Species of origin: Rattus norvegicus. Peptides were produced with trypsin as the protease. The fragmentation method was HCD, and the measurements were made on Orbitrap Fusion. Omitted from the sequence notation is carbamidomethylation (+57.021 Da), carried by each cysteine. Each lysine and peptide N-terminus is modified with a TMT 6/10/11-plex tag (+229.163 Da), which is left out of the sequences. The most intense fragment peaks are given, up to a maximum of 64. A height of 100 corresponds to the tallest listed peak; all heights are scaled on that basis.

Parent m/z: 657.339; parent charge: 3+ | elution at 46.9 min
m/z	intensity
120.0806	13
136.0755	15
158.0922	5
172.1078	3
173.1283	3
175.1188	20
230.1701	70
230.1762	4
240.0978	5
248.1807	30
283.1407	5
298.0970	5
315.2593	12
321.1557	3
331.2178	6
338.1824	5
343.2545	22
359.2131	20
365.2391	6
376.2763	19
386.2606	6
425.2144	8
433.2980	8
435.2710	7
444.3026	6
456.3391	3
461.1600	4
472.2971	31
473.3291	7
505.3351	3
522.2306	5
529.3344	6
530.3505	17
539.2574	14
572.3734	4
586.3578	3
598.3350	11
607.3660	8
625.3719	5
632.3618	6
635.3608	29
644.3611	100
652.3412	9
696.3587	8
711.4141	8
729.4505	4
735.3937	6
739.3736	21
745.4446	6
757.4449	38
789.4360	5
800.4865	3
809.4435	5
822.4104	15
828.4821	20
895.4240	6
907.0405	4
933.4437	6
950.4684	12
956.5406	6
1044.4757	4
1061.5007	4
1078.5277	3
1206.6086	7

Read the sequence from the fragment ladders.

Precursor m/z 657.339, charge 3+, neutral mass 1968.995 Da.

y series, read from the C-terminus, starting from water plus a proton (19.018):
y1 175.1188: +156.1010 = R
y2 338.1824: +163.0636 = Y
y3 425.2144: +87.0320 = S
y4 539.2574: +114.0430 = N
y5 652.3412: +113.0838 = L/I
y6 739.3736: +87.0324 = S
Interval from the last y ion to the full peptide (MH+): 1230.63 = a gap (residues unknown)

b series, read from the N-terminus, beginning at a proton (1.007):
b1 343.2545: +342.2472 = L/I with the terminal +229.16
b2 529.3344: +186.0799 = W
b3 644.3611: +115.0267 = D
b4 757.4449: +113.0838 = L/I
b5 828.4821: +71.0372 = A
b6 956.5406: +128.0585 = Q

b 956.5406 plus y 739.3736 differs from the neutral mass plus two protons by 275.10 = a gap that fits M(+15.99) + Q (order open)

These singly charged ions give only part of the sequence: LWDLAQ<275.10>SLNSYR. I and L are not distinguished.

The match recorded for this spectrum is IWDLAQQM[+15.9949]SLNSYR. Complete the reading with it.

- QM[+15.9949]: calculated 275.094, observed 275.10
Its calculated mass is 1968.993 Da, and the precursor gives 1968.995.

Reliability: almost certain
Explained peaks:
136.0755	imm(Y)
158.0922	y1-NH3
175.1188	y1
230.1701	cleaved tag
315.2593	a1
321.1557	y2-NH3
338.1824	y2
343.2545	b1
425.2144	y3
522.2306	y4-NH3
529.3344	b2
539.2574	y4
644.3611	b3
652.3412	y5
729.4505	a4
739.3736	y6
757.4449	b4
800.4865	a5
822.4104	y7-CH4SO
828.4821	b5
950.4684	y8-CH4SO
956.5406	b6
1078.5277	y9-CH4SO